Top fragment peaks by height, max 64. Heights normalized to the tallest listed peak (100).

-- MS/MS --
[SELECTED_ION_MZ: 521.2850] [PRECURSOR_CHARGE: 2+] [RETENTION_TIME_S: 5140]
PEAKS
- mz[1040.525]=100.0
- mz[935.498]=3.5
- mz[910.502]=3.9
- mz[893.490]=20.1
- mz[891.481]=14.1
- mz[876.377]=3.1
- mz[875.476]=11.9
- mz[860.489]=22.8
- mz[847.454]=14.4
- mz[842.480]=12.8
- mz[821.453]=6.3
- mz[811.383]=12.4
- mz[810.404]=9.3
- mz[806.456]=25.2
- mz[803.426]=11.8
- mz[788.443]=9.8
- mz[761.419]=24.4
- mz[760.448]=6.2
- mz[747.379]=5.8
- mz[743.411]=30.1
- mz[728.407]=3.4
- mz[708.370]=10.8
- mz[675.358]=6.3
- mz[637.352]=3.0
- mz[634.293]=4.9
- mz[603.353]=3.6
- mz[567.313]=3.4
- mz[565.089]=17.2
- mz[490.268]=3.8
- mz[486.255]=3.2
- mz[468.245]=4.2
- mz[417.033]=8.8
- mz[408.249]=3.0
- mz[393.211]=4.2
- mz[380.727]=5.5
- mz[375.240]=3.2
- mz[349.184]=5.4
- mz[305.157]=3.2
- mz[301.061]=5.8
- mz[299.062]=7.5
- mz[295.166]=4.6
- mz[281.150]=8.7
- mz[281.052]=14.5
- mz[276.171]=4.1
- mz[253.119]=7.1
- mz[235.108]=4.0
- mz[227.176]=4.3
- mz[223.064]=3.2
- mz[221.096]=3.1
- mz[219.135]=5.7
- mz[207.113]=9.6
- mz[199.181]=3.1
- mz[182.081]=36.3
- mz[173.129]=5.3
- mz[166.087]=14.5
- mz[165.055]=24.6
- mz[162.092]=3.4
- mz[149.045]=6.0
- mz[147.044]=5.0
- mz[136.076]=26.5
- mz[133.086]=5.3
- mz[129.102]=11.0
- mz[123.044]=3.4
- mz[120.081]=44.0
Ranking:
#1 FKVDLGTVY: 99%
Chemical formula: C50H76N10O14
Calculated mass: 1040.5542 Da
Mass error: +1.2 ppm
Backbone bonds with an ion: 6 of 8
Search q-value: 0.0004
From protein: Fer-1-like protein 6 (FER1L6, Q2WGJ9)
Species: Homo sapiens
Neutral mass: 1040.555 Da
Stretches of unproven order: F1-K2, G6-T7
Marked peaks:
120.081,imm F
136.076,imm Y
182.081,y1
276.171,b2
281.150,y2
375.240,b3
490.268,b4
603.353,b5
743.411,b7-H2O
761.419,b7
842.480,b8-H2O
860.489,b8
Probably co-isolated: FSGIRNISF (2+, m/z 520.78): y1 166.087, b2 235.108, y2 253.119, b6 675.358, b7 788.443, y7 806.456, b8 875.476, y8 893.490

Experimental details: Source species: Homo sapiens. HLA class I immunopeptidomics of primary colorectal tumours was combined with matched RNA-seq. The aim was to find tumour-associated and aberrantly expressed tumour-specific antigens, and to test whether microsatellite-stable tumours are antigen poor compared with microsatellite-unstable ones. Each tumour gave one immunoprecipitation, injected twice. Experimental condition: material: primary tumor tissue (colon); clinical group: colorectal adenocarcinoma; extract: HLA class I peptides (W6/32 immunoprecipitation). Protease treatment was omitted before the peptides were measured. What were the spectra measured on? Orbitrap Ascend.